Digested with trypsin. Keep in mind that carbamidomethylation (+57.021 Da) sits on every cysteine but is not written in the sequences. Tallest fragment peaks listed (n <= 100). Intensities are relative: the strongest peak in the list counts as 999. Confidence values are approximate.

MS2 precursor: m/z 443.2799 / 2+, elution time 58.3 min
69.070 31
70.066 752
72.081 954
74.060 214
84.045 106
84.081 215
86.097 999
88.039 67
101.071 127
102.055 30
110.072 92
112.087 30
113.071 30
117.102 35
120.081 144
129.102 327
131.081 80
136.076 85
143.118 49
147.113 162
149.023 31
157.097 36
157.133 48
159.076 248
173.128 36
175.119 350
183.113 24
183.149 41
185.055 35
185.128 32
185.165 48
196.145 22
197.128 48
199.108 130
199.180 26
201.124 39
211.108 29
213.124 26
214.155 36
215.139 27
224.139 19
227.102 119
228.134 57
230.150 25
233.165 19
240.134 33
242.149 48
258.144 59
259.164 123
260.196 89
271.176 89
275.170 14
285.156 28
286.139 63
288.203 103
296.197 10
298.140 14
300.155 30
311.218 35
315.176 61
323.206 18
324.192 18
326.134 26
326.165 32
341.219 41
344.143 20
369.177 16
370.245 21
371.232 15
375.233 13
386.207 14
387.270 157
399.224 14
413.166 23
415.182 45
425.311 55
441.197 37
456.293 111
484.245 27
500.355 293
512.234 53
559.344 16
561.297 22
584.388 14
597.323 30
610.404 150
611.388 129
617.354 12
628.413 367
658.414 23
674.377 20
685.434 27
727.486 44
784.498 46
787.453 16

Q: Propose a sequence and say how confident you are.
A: TGVQIVLR (confidence 0.99)

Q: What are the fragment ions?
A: 86.097: imm. L/I | 72.081: imm. V | 628.413: y5 | 175.119: y1 | 129.102: int. GV-CO | 500.355: y4 | 159.076: b2 | 74.060: a1 | 387.270: y3 | 611.388: y5-NH3 | 101.071: imm. Q | 84.045: imm. Q-NH3 | 288.203: y2 | 271.176: y2-NH3 | 131.081: a2 | 258.144: b3 | 228.134: int. VQ | 242.149: int. QI | 784.498: y7 | 727.486: y6 | 341.219: int. VQI | 214.155: int. QI-CO | 157.097: int. GV | 240.134: b3-H2O | 112.087: imm. R-NH3 | 285.156: int. GVQ | 230.150: a3 | 370.245: y3-NH3 | 369.177: b4-NH3

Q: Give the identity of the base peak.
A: The ion imm. L/I accounts for m/z 86.097: the immonium ion of leucine or isoleucine.

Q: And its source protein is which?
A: Heat shock protein HSP60, putative (A0A3Q0KC41), residues 461 to 468; the same sequence is also encoded elsewhere (other genes: 1).

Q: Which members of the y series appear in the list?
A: y1, y2, y3, y4, y5, y6 and y7.

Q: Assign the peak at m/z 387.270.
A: m/z 387.270 is labelled y3, which refers to the last 3 residues (VLR), charge 1+.